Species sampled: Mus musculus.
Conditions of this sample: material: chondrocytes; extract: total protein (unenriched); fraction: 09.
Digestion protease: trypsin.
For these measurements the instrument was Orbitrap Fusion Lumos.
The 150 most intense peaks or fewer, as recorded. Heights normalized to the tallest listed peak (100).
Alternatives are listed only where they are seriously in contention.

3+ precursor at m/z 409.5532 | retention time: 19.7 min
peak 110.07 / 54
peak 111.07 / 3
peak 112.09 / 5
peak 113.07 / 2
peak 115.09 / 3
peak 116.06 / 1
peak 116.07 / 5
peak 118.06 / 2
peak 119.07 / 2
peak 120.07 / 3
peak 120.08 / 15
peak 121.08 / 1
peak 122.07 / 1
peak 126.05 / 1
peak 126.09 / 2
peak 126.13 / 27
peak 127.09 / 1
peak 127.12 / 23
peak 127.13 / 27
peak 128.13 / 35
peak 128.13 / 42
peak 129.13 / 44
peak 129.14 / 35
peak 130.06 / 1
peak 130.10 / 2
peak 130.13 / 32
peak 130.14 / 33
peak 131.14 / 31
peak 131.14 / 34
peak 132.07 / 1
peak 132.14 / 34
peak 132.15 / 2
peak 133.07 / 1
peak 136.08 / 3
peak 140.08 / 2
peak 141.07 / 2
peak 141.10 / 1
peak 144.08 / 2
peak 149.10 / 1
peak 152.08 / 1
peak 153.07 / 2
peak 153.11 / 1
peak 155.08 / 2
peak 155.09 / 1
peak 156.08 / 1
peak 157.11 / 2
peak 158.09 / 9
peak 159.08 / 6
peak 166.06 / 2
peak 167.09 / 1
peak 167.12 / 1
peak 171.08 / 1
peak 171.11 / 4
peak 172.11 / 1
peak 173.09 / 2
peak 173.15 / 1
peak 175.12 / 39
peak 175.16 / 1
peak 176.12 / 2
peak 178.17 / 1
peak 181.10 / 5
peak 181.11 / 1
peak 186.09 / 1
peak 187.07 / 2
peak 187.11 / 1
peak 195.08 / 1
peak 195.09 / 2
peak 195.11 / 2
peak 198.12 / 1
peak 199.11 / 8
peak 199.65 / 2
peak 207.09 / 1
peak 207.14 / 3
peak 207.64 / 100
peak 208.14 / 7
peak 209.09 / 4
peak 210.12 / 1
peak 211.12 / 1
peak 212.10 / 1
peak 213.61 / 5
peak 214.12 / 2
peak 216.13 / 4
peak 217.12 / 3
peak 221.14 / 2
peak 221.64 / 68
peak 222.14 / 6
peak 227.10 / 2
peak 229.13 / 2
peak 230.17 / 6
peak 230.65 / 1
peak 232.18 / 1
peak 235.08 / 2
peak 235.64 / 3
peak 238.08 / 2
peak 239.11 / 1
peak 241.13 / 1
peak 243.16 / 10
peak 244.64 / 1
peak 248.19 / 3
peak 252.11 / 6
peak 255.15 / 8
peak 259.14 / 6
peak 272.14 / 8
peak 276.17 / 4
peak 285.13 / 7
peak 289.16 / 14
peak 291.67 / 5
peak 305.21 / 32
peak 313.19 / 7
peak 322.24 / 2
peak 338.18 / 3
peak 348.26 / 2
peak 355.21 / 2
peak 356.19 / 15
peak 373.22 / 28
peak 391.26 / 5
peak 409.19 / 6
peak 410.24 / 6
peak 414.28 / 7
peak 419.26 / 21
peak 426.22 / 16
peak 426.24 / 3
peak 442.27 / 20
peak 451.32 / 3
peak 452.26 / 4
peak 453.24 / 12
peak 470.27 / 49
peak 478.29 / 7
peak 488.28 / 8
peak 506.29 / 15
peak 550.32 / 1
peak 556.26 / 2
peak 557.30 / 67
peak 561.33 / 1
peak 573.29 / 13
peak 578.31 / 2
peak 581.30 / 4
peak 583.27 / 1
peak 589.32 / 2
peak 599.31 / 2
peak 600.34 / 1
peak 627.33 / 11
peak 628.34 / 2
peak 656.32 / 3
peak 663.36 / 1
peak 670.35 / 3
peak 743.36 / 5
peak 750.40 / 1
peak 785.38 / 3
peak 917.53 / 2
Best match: (tmtpro)-HDAEPPTR (confidence 0.99)
Elemental formula: C46[13C]7H84N14[15N]2O17; Theoretical neutral mass: 1225.6376 Da; Precursor mass error: +0.1 ppm; Matched intensity: 67%; Backbone bonds with an ion: 7 of 7
Labelled peaks:
- y1, 175.12
- y2, 276.17
- y3, 373.22
- y3²⁺, 187.11
- y4, 470.27
- y4²⁺, 235.64
- y5, 599.31
- y6, 670.35
- y7, 785.38
- b1, 442.27
- b1²⁺, 221.64
- b2, 557.30
- y1-H2O, 157.11
- y1-NH3, 158.09
- y2-NH3, 259.14
- y3-H2O, 355.21
- y3-NH3, 356.19
- y4-H2O, 452.26
- y4-NH3, 453.24
- y5-H2O, 581.30
- a1, 414.28
- a3, 600.34
- int DA-CO, 159.08
- int PP-CO, 167.12
- int PT-CO, 171.11
- int PT-H2O, 181.10
- int DA, 187.07
- int PP, 195.11
- int PT, 199.11
- int EP-H2O, 209.09
- int EP, 227.10
- immonium H, 110.07
- immonium R-NH3, 112.09
- whole tag, 305.21
- reporter ion, 126.13
- reporter ion, 127.12
- reporter ion, 127.13
- reporter ion, 128.13
- reporter ion, 128.13
- reporter ion, 129.13
- reporter ion, 129.14
- reporter ion, 130.13
- reporter ion, 130.14
- reporter ion, 131.14
- reporter ion, 131.14
- reporter ion, 132.14
- reporter ion, 132.15
- immonium H 13C, 111.07
- y1 13C, 176.12
- b1²⁺ 13C, 222.14